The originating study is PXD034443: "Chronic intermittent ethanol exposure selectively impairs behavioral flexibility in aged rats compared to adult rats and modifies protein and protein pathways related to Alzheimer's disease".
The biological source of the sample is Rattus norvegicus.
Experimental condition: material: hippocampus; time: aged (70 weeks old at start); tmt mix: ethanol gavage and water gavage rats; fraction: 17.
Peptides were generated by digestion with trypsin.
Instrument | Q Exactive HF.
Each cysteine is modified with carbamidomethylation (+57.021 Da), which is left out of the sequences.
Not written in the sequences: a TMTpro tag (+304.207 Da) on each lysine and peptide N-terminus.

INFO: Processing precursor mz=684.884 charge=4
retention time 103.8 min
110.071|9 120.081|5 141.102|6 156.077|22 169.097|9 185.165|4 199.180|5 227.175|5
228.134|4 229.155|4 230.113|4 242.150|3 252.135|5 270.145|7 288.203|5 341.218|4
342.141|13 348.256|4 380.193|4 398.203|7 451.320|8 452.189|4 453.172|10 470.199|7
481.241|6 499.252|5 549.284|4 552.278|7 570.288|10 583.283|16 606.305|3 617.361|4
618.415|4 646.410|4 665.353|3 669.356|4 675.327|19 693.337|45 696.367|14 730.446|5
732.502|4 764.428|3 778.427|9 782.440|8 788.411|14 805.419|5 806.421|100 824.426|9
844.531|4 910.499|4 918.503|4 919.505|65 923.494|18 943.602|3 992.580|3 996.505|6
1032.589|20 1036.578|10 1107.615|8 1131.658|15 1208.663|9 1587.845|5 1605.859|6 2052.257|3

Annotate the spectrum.
y1 = 156.08 | y3 = 342.14 | y4 = 470.20 | y5 = 583.28 | y6 = 696.37 | y7 = 824.43 | y8 = 923.49 | y9 = 1036.58 | y10 = 1107.62 | y11 = 1208.66 | y15 = 1605.86 | b2 = 549.28 | b3 = 606.31 | b4 = 693.34 | b5 = 806.42 | b6 = 919.51 | b7 = 1032.59 | b8 = 1131.66 | y4-18 = 452.19 | y4-17 = 453.17 | y15-18 = 1587.85 | b4-18 = 675.33 | b5-18 = 788.41 | a5 = 778.43 | internal PA-28 = 141.10 | internal PA = 169.10 | internal II-28 = 199.18 | internal II = 227.18 | internal VQ = 228.13 | internal TQ = 230.11 | internal QL = 242.15 | internal PAT-18 = 252.14 | internal PAT = 270.15 | internal IVQ = 341.22 | internal PATQ = 398.20 | internal PATQT = 499.25 | internal PATQTA = 570.29 | imm. H = 110.07

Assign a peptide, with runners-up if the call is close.
EDGSIIIVPATQTAIVQLLQGEH
How sure: very high
Other candidates: none close

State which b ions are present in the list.
b2, b3, b4, b5, b6, b7 and b8.